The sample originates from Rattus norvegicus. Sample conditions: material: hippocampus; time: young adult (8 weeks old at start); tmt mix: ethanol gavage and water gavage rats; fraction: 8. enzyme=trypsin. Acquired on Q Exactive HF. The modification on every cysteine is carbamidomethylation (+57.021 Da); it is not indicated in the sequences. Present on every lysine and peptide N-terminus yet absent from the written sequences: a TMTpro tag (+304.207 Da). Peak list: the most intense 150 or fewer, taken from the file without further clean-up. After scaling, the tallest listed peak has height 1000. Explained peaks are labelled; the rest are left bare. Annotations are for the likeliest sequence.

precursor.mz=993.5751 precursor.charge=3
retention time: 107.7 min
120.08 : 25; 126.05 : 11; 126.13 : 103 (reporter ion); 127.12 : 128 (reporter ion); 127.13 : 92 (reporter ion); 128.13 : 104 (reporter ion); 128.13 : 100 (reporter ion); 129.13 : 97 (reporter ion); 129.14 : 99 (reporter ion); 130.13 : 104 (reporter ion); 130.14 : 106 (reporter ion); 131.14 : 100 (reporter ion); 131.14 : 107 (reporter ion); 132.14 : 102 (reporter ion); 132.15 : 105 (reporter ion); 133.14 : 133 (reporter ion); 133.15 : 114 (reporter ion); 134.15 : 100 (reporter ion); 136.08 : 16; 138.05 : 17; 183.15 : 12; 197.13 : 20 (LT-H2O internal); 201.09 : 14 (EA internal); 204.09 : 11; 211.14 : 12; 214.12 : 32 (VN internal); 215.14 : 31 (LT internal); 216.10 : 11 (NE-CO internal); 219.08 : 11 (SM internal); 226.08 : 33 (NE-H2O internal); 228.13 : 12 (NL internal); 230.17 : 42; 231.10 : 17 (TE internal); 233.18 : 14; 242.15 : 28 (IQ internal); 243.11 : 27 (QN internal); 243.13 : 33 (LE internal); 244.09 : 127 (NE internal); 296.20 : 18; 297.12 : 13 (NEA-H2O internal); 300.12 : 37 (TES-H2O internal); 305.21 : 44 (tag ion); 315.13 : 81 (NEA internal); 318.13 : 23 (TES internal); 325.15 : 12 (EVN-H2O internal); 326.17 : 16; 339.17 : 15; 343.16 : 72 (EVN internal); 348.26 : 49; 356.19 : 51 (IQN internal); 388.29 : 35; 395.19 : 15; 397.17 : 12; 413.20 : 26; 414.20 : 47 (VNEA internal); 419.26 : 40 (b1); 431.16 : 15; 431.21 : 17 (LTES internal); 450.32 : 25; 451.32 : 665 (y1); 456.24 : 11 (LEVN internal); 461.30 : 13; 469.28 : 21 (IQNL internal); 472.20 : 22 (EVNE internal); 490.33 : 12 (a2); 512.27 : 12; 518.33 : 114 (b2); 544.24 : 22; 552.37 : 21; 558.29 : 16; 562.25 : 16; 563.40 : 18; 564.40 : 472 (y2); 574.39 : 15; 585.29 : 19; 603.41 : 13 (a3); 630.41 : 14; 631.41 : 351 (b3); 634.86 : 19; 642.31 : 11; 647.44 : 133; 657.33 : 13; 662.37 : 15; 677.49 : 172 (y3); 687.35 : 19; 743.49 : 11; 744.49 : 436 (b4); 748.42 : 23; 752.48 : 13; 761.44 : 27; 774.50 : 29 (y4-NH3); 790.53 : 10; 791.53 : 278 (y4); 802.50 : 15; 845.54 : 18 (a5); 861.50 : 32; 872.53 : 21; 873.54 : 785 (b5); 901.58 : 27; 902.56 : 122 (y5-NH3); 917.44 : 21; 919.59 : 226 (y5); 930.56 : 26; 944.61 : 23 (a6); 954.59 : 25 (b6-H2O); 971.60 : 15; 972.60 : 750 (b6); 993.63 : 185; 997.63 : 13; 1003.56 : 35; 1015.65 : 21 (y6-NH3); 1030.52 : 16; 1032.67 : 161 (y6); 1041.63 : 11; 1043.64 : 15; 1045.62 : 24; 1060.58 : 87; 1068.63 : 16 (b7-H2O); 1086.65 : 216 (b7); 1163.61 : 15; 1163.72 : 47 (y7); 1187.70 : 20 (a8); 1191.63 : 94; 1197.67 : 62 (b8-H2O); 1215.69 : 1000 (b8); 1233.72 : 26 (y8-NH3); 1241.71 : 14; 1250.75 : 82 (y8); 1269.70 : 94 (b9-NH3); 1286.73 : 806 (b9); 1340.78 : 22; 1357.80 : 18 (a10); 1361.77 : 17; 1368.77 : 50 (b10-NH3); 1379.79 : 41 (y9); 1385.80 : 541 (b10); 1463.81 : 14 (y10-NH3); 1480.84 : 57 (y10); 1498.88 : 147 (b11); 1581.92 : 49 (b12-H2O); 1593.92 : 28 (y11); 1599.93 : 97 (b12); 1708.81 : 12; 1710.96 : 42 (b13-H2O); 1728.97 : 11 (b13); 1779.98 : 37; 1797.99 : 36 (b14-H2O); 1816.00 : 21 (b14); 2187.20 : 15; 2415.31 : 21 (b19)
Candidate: NVILEVNEAVLTESMIQNLIK
Probability: 0.99
Monoisotopic mass: 2977.7019 Da
Cleavages seen: 20 of 20
From protein: Protein diaphanous homolog 1 (Diaph1, F1M775)
Species: Rattus norvegicus